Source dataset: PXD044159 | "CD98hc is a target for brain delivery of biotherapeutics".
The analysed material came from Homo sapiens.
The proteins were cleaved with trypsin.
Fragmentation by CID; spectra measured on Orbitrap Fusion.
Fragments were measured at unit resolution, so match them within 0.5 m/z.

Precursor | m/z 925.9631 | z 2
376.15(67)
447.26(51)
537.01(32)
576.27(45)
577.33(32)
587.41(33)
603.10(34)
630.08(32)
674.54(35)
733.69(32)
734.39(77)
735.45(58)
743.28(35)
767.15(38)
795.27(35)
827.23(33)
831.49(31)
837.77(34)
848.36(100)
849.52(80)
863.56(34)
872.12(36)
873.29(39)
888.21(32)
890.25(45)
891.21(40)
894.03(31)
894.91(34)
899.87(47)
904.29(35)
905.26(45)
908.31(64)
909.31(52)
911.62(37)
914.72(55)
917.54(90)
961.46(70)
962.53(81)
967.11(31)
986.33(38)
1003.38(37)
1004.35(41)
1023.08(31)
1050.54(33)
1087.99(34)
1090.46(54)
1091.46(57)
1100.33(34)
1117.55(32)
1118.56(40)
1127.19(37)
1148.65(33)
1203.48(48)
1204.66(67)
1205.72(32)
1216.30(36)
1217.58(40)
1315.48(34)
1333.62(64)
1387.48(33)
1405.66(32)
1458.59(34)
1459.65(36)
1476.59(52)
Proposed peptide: MSGGWELELNGTEAK[TMT6plex]
Reliability: 99%
Alternatives: none close
Modified residues: a TMT 6/10/11-plex tag on K15; Theoretical neutral mass: 1849.9083 Da; Error: +1.8 ppm; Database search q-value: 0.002; Organism: Homo sapiens; Observed mass: 1849.912 Da; Stretches of unproven order: M1-E6, G11-T12
Fragment ions:
376.15(67) y1
447.26(51) y2
537.01(32) none
576.27(45) y3
577.33(32) none
587.41(33) none
603.10(34) none
630.08(32) none
674.54(35) none
733.69(32) none
734.39(77) y5
735.45(58) none
743.28(35) none
767.15(38) none
795.27(35) none
827.23(33) none
831.49(31) none
837.77(34) none
848.36(100) y6
849.52(80) none
863.56(34) none
872.12(36) none
873.29(39) none
888.21(32) none
890.25(45) b8
891.21(40) none
894.03(31) none
894.91(34) none
899.87(47) none
904.29(35) none
905.26(45) none
908.31(64) none
909.31(52) none
911.62(37) none
914.72(55) none
917.54(90) none
961.46(70) y7
962.53(81) none
967.11(31) none
986.33(38) none
1003.38(37) b9
1004.35(41) none
1023.08(31) none
1050.54(33) none
1087.99(34) none
1090.46(54) y8
1091.46(57) none
1100.33(34) none
1117.55(32) none
1118.56(40) none
1127.19(37) none
1148.65(33) none
1203.48(48) y9
1204.66(67) none
1205.72(32) none
1216.30(36) none
1217.58(40) none
1315.48(34) none
1333.62(64) none
1387.48(33) none
1405.66(32) none
1458.59(34) none
1459.65(36) none
1476.59(52) none